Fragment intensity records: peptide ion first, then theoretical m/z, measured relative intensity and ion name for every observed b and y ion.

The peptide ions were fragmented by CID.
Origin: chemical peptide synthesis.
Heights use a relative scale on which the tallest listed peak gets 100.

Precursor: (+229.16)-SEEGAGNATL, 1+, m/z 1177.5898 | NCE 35
945.448/100 b8,
874.410/88 b7,
1046.495/87 b9,
575.287/41 b3,
703.346/38 b5,
632.309/25 b4,
760.367/22 b6,
446.245/17 b2,
418.230/5 y4,
732.352/3 y8,
861.395/2 y9

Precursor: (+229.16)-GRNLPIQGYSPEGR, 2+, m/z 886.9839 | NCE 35
1541.827/100 b12,
1103.548/47 y10,
1330.675/42 y12,
1598.849/42 b13,
670.420/37 b4,
771.417/32 b12 2+,
1216.632/32 y11,
658.370/26 b10 2+,
765.353/26 y7,
799.928/26 b13 2+,
443.293/21 b2,
557.336/21 b3,
1008.615/21 b7,
1315.732/21 b10,
545.268/16 y5,
708.331/16 y6,
1065.637/16 b8,
1228.700/16 b9,
458.236/11 y4,
504.811/11 b7 2+,
533.322/11 b8 2+,
665.841/11 y12 2+,
767.473/11 b5,
880.557/11 b6,
706.896/5 b11 2+,
893.411/5 y8

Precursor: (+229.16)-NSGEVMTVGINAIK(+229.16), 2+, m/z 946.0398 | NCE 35
844.545/100 y6,
376.276/61 y1,
617.309/61 b4,
716.378/60 b5,
847.418/53 b6,
1175.702/49 y9,
1044.661/46 y8,
1047.534/46 b8,
674.440/45 y4,
1515.804/38 b13,
1274.770/32 y10,
1217.640/30 b10,
1104.556/29 b9,
1402.720/28 b12,
489.360/25 y2,
1403.813/25 y11,
560.397/20 y3,
787.524/20 y5,
1331.683/15 b11,
488.267/14 b3,
948.466/14 b7,
1460.834/14 y12,
1547.866/12 y13,
702.410/11 y11 2+,
344.213/8 b1,
431.245/8 b2,
588.355/4 y9 2+,
774.437/3 y13 2+,
472.311/2 y7 2+,
730.921/2 y12 2+

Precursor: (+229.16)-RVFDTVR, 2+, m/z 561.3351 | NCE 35
747.435/100 b4,
375.235/83 y3,
947.551/14 b6,
175.119/11 y1,
736.399/10 y6,
374.221/9 b4 2+,
474.279/7 b6 2+,
386.271/6 b1,
424.745/3 b5 2+,
490.262/3 y4,
632.408/3 b3,
848.483/3 b5,
274.187/2 y2,
485.340/2 b2,
637.330/2 y5

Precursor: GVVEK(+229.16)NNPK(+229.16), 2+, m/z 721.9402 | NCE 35
473.328/100 y2,
529.840/88 y5 2+,
643.895/80 y7 2+,
970.552/78 b7,
594.361/65 y6 2+,
701.414/51 y4,
1286.783/42 y7,
587.371/24 y3,
856.509/21 b6,
742.466/19 b5,
693.429/12 y8 2+,
376.276/11 y1,
1058.672/7 y5,
485.780/6 b7 2+,
534.306/5 b8 2+,
385.208/4 b4,
1067.605/4 b8,
1187.715/2 y6

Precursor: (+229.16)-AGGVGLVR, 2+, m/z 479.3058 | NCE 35
684.424/100 b6,
783.493/70 b7,
571.340/48 b5,
175.119/42 y1,
657.404/33 y7,
514.319/15 b4,
301.207/14 b1,
415.250/8 b3,
444.293/7 y4,
600.383/7 y6,
358.229/5 b2,
274.187/4 y2,
387.271/4 y3,
543.361/4 y5,
272.184/3 y5 2+,
329.206/3 y7 2+

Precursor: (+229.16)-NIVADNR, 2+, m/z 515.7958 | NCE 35
742.430/100 b5,
289.162/69 y2,
556.366/8 b3,
457.297/7 b2,
175.119/5 y1,
627.403/5 b4,
344.213/4 b1,
574.294/3 y5,
687.378/3 y6,
856.473/3 b6,
475.226/2 y4,
238.117/1 y4 2+

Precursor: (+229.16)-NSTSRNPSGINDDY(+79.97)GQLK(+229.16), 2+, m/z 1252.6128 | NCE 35
1472.729/100 b12,
917.469/91 y5,
1587.756/85 b13,
1032.496/84 y6,
889.469/47 b6,
1615.757/37 y12,
1073.554/27 b8,
1147.523/25 y7,
1081.010/21 y17 2+,
674.440/18 y4,
1431.672/18 y10,
775.426/17 b5,
1130.575/16 b9,
376.276/14 y1,
1037.494/14 y16 2+,
1518.704/14 y11,
1357.702/13 b11,
1243.659/12 b10,
986.522/10 b7,
1374.650/10 y9,
617.418/7 y3,
1008.437/7 b16 2+,
1261.566/7 y8,
489.360/6 y2,
1830.786/6 b14,
1064.979/5 b17 2+,
532.293/4 b3,
759.856/4 y11 2+,
943.454/4 y14 2+,
716.340/3 y10 2+,
865.403/3 y13 2+,
1885.901/3 y14,
619.325/2 b4,
794.382/2 b13 2+,
808.382/2 y12 2+,
944.407/2 b15 2+,
1729.800/2 y13,
1972.933/2 y15,
687.829/1 y9 2+,
736.868/1 b12 2+

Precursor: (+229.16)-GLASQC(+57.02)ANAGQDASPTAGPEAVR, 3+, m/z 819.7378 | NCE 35
897.479/100 y9,
628.341/53 y6,
984.511/29 y10,
571.320/18 y5,
686.403/18 b5,
1031.514/18 b8,
1102.551/18 b9,
449.243/12 y9 2+,
471.313/12 b3,
699.378/12 y7,
713.850/12 y15 2+,
846.434/12 b6,
917.471/12 b7,
1055.548/12 y11,
1560.727/12 b14,
400.276/6 b2,
492.759/6 y10 2+,
678.331/6 y14 2+,
800.426/6 y8,
1159.573/6 b10,
1170.575/6 y12,
1473.695/6 b13